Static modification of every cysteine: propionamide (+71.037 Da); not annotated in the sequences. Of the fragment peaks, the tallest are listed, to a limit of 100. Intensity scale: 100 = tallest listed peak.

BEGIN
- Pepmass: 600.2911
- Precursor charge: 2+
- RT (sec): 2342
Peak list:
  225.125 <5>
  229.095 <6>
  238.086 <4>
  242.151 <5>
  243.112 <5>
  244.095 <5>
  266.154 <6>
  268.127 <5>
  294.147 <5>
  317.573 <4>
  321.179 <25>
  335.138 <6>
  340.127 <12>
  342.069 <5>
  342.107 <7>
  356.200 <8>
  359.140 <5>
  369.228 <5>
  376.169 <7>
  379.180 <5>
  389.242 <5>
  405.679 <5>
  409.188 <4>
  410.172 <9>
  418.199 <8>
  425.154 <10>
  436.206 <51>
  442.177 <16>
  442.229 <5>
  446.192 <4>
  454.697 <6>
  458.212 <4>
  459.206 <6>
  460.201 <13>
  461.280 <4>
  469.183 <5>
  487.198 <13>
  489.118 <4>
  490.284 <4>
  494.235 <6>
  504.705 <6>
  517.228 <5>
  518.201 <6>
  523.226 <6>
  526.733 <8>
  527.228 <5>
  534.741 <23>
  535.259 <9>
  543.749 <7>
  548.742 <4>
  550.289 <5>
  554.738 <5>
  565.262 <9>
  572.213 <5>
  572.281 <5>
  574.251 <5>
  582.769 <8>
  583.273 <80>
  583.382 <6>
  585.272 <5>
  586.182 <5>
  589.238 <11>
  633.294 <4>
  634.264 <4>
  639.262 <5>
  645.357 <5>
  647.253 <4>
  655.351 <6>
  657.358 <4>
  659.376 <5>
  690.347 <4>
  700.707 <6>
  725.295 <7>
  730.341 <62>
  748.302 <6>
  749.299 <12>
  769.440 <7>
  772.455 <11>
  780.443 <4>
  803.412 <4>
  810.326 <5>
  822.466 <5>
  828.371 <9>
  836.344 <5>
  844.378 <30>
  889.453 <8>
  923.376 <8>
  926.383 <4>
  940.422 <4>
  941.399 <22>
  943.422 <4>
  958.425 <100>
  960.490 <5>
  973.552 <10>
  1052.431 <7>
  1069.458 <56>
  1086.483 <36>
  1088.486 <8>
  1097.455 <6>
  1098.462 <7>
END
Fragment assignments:
m/z 225.125: b2-NH3+
m/z 229.095: int. NN
m/z 242.151: b2+
m/z 321.179: y3+
m/z 409.188: int. NFF
m/z 410.172: int. FFD
m/z 418.199: y4-H2O+
m/z 436.206: y4+
m/z 534.741: y9-H2O++
m/z 543.749: y9++
m/z 565.262: y5-H2O+
m/z 583.273: y5+
m/z 730.341: y6+
m/z 844.378: y7+
m/z 940.422: y8-H2O+
m/z 941.399: y8-NH3+
m/z 958.425: y8+
m/z 1069.458: y9-NH3+
m/z 1086.483: y9+
Peptide candidates:
1) IQNNFFDSSK, confident
Modified residues: none; Chemical formula: C53H78N14O18; Explained intensity: 52%; Backbone bonds with an ion: 7 of 9; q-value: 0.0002; Protein: Synaptojanin-1 (SYNJ1, O43426); Residues: 463-472; Protein's organism: Homo sapiens; Observed mass: 1198.568 Da; Specificity: one end was not made by the enzyme; Order not fixed by the main ion series: S8-K10

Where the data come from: The sample material stems from Homo sapiens. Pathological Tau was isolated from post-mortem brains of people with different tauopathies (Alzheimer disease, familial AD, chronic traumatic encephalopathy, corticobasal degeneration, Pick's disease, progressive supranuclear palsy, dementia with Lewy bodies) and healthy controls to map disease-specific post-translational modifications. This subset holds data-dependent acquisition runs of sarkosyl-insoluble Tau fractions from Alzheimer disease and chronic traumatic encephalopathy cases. The sample: material: cerebral cortex; clinical group: Alzheimer disease; extract: sarkosyl-insoluble fraction. Enzymatic digestion was performed using trypsin. Which instrument? timsTOF Pro.